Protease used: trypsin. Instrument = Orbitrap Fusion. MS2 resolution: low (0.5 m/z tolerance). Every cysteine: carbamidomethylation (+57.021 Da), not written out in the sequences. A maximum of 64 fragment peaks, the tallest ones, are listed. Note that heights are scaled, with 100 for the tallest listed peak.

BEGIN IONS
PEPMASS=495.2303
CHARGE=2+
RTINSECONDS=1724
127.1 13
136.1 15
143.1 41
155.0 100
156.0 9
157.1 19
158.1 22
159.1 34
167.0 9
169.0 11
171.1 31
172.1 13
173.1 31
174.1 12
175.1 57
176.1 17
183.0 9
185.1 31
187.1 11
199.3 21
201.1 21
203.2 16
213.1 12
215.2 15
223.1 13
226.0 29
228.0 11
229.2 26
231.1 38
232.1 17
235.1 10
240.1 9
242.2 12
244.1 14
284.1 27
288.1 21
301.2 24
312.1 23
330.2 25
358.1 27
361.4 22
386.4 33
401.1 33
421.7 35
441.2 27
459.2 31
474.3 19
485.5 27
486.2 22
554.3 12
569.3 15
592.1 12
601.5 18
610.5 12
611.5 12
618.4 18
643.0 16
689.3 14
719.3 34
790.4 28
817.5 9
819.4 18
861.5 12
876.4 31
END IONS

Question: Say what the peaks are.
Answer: 175.1 -> y(1)+ +R; 474.3 -> y(4)+ +LAD; 819.4 -> y(7)+ +DDD; 876.4 -> y(8)+ +G; 171.1 -> b(2)+ +LG; 401.1 -> b(4)+ +DD; 157.1 -> y(1)-H2O+; 158.1 -> y(1)-NH3+; 143.1 -> a(2)+; 486.2 -> precursor-H2O++

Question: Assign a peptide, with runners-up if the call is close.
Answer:
1. LGDDDLADR: confident

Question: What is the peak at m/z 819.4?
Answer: Peak m/z 819.4 -> y(7)+: the last 7 residues (DDDLADR), charge 1+.

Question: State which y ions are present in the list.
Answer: y1, y4, y7 and y8.

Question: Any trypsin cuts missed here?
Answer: Zero.

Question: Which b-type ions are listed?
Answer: b2 and b4.